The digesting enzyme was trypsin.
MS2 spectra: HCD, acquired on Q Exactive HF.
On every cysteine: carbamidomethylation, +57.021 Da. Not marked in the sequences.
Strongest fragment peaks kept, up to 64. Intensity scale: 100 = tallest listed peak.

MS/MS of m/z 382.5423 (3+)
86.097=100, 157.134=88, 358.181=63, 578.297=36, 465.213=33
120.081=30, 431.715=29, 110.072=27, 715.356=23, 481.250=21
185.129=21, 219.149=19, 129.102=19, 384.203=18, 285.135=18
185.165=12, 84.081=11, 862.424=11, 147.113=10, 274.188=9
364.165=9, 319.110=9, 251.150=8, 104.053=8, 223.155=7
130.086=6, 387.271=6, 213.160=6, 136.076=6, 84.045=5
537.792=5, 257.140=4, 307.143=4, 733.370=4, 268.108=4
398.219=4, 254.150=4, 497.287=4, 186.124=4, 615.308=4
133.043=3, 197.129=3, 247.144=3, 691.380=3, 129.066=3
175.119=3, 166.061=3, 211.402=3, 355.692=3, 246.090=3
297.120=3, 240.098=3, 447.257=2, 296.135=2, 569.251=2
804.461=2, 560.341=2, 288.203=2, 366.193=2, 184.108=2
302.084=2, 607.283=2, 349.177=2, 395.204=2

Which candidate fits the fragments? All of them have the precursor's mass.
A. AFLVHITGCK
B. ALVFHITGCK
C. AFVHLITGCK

B; ALVFHITGCK. Count of matched b and y ions: 8 for A, 12 for B and 7 for C.

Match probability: 99%
What each peak is:
84.08	imm K-NH3
86.10	imm L/I
110.07	imm H
120.08	imm F
129.10	y1-H2O
130.09	y1-NH3
133.04	imm C(cam)
147.11	y1
157.13	a2
185.13	b2
185.17	internal-LV-CO
213.16	internal-LV
219.15	internal-VF-CO
223.16	internal-HI-CO
247.14	internal-VF
251.15	internal-HI
257.14	internal-FH-CO
285.14	internal-FH
307.14	y2
349.18	y6-H2O²⁺
358.18	y6²⁺
364.17	y3
384.20	internal-VFH
398.22	internal-FHI
431.72	y7²⁺
465.21	y4
481.25	y8²⁺
497.29	internal-LVFH
537.79	y9²⁺
578.30	y5
715.36	y6
862.42	y7